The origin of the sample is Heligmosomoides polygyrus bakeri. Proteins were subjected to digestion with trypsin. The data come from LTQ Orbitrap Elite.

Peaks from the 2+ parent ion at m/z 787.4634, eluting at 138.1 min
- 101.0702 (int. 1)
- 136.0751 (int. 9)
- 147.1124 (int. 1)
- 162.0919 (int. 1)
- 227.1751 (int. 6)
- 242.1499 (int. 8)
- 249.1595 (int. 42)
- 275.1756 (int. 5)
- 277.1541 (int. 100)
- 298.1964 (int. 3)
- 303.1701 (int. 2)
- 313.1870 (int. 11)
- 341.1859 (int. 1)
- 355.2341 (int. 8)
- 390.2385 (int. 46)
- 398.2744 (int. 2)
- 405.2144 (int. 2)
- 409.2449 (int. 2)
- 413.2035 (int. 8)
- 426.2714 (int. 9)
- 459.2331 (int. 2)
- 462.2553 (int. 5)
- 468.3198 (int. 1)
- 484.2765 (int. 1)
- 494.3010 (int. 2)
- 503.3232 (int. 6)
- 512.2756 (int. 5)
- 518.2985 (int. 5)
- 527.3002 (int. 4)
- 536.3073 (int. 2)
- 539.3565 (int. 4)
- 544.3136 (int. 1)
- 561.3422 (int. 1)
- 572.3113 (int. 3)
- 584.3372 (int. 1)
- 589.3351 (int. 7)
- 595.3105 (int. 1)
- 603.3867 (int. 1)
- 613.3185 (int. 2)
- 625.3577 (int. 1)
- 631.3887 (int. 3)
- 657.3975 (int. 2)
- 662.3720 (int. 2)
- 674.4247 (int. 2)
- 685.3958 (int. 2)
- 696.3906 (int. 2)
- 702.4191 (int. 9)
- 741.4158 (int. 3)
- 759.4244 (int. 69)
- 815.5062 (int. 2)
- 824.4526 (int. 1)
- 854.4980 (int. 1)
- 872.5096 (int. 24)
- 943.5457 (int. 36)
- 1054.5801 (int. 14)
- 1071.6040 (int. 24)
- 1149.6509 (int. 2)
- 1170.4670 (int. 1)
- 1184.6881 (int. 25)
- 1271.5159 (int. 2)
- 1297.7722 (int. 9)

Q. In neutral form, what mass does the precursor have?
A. The neutral mass is 1572.912 Da, from (m/z − 1.00728) × 2.

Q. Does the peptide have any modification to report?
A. None to report.

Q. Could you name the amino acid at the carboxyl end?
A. Lysine, i.e. K.

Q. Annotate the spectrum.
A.
y1	147.1124
y4	462.2553
y6	662.3720
y7	759.4244
y8	872.5096
y9	943.5457
y10	1071.6040
y10²⁺	536.3073
y11	1184.6881
y12	1297.7722
b2	277.1541
b3	390.2385
b4	503.3232
b6	702.4191
b7	815.5062
y7-H2O	741.4158
y8-H2O	854.4980
y10-NH3	1054.5801
y10-H2O²⁺	527.3002
y11-NH3²⁺	584.3372
b6-NH3	685.3958
a2	249.1595
a6	674.4247
int IL	227.1751
int LQ	242.1499
int LQA	313.1870
int ILQ	355.2341
int PSLD	413.2035
int ILQA	426.2714
int YILQ	518.2985
int PSLDVT	613.3185
Q immonium	101.0702
Y immonium	136.0751

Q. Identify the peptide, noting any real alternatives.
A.
* IYILQALPSLDVTK - 0.99

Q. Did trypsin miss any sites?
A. No missed sites.

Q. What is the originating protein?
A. SGNH domain-containing protein (HPBE_LOCUS4398, A0A3P7WJ20), residues 214 to 227.

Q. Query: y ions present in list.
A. y1, y4, y6, y7, y8, y9, y10, y11 and y12.

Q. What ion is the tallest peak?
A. The annotation at m/z 277.1541 is b2, which stands for the first 2 residues (IY), charge 1+.